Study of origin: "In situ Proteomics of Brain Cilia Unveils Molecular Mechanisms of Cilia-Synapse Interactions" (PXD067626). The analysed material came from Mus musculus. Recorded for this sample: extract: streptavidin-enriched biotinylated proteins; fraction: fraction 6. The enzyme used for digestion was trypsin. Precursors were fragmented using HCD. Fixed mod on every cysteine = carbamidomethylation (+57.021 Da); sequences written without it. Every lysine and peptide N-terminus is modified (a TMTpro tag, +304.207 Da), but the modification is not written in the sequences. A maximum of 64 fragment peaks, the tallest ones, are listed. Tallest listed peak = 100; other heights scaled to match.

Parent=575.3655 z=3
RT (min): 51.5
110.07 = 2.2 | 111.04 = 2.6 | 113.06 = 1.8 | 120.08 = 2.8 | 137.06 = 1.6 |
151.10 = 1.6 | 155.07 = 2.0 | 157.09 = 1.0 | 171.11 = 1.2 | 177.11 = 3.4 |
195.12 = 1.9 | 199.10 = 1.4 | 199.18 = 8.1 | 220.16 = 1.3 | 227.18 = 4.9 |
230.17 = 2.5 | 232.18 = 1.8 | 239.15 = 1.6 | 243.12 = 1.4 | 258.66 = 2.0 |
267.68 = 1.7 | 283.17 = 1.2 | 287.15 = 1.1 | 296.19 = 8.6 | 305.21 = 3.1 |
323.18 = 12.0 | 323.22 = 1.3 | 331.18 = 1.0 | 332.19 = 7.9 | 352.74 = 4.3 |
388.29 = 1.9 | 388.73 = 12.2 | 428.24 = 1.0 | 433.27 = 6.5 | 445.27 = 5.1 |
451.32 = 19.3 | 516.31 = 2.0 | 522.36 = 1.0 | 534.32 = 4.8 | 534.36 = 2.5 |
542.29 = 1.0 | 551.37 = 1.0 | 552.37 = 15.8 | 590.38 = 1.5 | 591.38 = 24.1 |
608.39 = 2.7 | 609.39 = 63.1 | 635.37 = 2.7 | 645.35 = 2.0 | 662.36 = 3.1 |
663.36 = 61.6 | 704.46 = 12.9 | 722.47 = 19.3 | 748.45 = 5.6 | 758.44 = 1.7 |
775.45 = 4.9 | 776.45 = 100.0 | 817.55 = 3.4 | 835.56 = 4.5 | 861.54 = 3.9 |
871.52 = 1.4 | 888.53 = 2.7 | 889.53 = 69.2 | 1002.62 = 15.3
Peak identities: 451.32 -> y1; 552.37 -> y2; 609.39 -> y3; 722.47 -> y4; 835.56 -> y5; 433.27 -> b1; 534.32 -> b2; 663.36 -> b3; 776.45 -> b4; 889.53 -> b5; 1002.62 -> b6; 534.36 -> y2-H2O; 267.68 -> y2-H2O++; 591.38 -> y3-H2O; 296.19 -> y3-H2O++; 704.46 -> y4-H2O; 352.74 -> y4-H2O++; 817.55 -> y5-H2O; 522.36 -> y7-H2O++; 516.31 -> b2-H2O; 645.35 -> b3-H2O; 758.44 -> b4-H2O; 871.52 -> b5-H2O; 635.37 -> a3; 748.45 -> a4; 861.54 -> a5; 171.11 -> int LG; 199.18 -> int LL-CO; 227.18 -> int LL; 305.21 -> tag ion
Plausible peptides:
#1 QTELLLLGTK | near certain, 99%
Chemical formula: C66[13C]14H140N14[15N]4O22
Calculated mass: 1723.0741 Da
Explained intensity: 83%
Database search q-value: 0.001
Stretches of unproven order: none